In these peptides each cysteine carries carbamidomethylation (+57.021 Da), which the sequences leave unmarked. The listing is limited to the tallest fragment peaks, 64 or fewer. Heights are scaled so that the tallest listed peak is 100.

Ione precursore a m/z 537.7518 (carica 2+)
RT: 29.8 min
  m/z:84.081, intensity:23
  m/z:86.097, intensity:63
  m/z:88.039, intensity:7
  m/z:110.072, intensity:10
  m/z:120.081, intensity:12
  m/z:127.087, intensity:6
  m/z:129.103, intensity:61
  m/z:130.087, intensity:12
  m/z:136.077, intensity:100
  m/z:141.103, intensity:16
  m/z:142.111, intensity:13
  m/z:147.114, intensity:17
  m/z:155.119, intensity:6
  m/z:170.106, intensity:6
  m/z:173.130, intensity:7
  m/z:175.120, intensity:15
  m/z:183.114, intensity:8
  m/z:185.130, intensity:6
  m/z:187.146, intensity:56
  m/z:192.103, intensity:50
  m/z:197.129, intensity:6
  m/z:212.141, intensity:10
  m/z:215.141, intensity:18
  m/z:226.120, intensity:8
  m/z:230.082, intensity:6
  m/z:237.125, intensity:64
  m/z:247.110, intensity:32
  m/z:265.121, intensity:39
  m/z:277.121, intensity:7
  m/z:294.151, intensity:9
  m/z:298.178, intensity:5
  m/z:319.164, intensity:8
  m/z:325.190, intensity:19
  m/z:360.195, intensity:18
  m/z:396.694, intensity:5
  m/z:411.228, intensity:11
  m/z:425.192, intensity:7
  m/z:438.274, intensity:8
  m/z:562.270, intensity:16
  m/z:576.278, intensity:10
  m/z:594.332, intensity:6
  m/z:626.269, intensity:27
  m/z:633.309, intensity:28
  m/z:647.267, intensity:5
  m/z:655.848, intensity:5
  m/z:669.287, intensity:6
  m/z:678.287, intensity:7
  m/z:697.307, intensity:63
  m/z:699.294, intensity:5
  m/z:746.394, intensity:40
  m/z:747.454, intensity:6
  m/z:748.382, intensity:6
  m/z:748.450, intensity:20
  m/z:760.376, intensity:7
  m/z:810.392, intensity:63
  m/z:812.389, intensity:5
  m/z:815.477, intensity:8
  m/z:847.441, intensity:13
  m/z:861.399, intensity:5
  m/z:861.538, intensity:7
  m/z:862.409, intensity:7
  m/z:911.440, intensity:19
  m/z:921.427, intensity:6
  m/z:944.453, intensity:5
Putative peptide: YTLASNMM[+15.9949]K (very likely)
Mods: oxidation on M8
Elemental formula: C45H75N11O15S2
Share of listed intensity explained: 69%
Bonds covered: 7 of 8
Neutral mass: 1073.489 Da
Order taken from the database: S5-N6
Interpreted peaks: imm(Y) (136.077), a2 (237.125), y6 (697.307), y7 (810.392), imm(L/I) (86.097), y1-H2O (129.103), internal-TL-CO (187.146), y7-CH4SO (746.394), b2 (265.121), b2-H2O (247.110), y6-CH4SO (633.309), y5 (626.269), imm(K-NH3) (84.081), y8 (911.440), internal-TL (215.141), b3-H2O (360.195), y1 (147.114), y5-CH4SO (562.270), y8-CH4SO (847.441), y1-NH3 (130.087), y2 (294.151), y2-NH3 (277.121), y3 (425.192), internal-LA (185.130), internal-TL-H2O (197.129), y7-H2O++ (396.694)

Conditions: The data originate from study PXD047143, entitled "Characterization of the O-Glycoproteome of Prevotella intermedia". Sample origin: Prevotella intermedia ATCC 25611 = DSM 20706. Sample details: strain: ATCC 25611. Proteins were subjected to digestion with trypsin. MS/MS acquired on Orbitrap Fusion Lumos.